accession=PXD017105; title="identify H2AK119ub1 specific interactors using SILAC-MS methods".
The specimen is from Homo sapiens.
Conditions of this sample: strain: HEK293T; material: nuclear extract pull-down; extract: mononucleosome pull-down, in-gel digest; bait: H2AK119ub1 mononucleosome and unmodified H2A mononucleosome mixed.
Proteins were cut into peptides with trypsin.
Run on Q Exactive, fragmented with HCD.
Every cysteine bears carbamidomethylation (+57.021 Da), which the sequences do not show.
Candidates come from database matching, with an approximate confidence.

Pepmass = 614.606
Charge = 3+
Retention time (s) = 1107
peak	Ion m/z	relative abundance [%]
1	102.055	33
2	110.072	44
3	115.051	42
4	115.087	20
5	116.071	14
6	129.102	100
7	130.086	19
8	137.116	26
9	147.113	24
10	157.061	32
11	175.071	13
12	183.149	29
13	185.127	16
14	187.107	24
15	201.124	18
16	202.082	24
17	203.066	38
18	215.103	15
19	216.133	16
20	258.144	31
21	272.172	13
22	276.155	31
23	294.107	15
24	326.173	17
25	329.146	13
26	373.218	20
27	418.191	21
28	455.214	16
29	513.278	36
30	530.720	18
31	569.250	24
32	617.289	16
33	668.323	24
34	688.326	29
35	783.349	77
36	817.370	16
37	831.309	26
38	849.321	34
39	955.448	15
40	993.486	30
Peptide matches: unassigned
Precursor neutral mass: 1840.796 Da